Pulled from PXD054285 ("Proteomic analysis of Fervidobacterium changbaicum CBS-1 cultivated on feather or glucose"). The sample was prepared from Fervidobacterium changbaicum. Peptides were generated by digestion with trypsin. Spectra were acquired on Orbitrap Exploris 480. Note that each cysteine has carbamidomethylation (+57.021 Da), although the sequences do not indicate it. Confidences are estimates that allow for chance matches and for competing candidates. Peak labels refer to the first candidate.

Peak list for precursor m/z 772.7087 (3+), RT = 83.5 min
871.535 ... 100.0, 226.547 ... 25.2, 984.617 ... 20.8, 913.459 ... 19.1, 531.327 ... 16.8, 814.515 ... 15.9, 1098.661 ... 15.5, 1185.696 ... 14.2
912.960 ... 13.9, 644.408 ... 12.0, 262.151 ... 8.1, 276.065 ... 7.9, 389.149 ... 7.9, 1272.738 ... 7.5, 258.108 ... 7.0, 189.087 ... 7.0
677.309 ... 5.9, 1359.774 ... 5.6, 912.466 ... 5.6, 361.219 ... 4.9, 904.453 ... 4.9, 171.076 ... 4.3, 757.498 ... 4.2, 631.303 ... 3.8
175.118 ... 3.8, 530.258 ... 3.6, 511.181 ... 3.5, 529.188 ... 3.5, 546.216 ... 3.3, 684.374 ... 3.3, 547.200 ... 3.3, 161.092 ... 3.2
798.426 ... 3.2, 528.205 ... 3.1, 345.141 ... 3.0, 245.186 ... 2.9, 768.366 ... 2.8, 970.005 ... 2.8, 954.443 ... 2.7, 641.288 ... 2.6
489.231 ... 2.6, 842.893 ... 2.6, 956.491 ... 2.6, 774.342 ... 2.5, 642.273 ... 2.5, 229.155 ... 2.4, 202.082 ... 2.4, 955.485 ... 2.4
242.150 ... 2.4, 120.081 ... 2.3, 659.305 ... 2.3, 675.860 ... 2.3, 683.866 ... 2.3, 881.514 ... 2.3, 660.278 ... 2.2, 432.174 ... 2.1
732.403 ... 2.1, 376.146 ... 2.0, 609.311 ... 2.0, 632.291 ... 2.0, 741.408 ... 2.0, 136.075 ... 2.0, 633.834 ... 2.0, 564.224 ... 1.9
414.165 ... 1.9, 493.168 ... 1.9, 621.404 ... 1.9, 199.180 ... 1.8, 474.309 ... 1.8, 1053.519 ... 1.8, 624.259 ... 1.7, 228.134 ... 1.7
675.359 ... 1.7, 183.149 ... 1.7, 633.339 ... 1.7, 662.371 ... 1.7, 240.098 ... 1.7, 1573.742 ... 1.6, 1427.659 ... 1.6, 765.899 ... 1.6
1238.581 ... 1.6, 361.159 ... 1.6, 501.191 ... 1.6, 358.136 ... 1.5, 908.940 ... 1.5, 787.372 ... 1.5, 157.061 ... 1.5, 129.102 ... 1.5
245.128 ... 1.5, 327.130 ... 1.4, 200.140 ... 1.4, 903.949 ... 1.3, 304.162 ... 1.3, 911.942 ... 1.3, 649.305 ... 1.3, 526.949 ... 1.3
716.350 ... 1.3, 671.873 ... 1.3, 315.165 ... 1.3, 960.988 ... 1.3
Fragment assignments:
- 120.081: Imm-F
- 175.118: y1
- 276.065: b2
- 304.162: y2
- 361.159: a3
- 389.149: b3
- 530.258: y4
- 631.303: y5
- 768.366: y6
- 787.372: y14(2+)
- 842.893: y15-17(2+)
- 954.443: y7
- 955.485: y17-18(2+)
- 1053.519: y8
- 1238.581: y11
- 1573.742: y14
Matches: {"CDIIIQFSTGGAVWHTPEER": "90%"}
Modifications: only the fixed ones | Intensity explained: 10% | Cleavages seen: 11 of 19 | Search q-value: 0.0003 | Taxon: Fervidobacterium changbaicum